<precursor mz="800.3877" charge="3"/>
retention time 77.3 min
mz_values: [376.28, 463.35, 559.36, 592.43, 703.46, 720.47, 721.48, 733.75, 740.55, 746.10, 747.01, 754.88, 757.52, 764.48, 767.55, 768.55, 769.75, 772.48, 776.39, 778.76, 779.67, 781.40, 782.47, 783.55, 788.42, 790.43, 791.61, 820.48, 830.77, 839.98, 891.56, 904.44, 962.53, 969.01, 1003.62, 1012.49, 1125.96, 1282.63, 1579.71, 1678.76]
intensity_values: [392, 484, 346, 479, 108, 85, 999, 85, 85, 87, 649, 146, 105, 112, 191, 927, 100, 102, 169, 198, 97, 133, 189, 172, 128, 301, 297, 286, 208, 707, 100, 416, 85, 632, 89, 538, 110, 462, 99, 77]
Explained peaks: 376.28: y1, 463.35: y2, 559.36: y8 2+, 592.43: y3, 703.46: y4-H2O, 721.48: y4, 746.10: b12-H2O 2+, 754.88: b12 2+, 781.40: b13-H2O 2+, 790.43: b13 2+, 820.48: y5, 839.98: b14 2+, 891.56: y6, 904.44: b15 2+, 969.01: b16 2+, 1003.62: b17-H2O 2+ or y7-NH3, 1012.49: b17 2+, 1282.63: b10, 1579.71: b13, 1678.76: b14
First choice: LLDRFDYDDEPEAVEESK[TMT6plex] (fairly high)
Modifications: a TMT 6/10/11-plex tag on K18 | Chemical formula: C102[13C]4H160N23[15N]O39 | Theoretical neutral mass: 2398.1379 Da | Mass error: +1.4 ppm | Matched intensity: 63% | Bonds covered: 7 of 17 | From protein: SR-related and CTD-associated factor 4 (SCAF4, O95104) | Taxon: Homo sapiens

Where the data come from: Material from Homo sapiens was analysed. Conditions of this sample: run type: fraction series; strain: Jurkat; material: cells; health: T-cell acute lymphoblastic leukemia cell line; time: 4 hours; tmt channels: vehicle (DMSO) x3, ALV1 1 µM, ALV2 1 µM; fraction: 11. Digested with trypsin. MS instrument: Orbitrap Fusion Lumos | fragmentation: CID. Fragment tolerance: 0.5 m/z.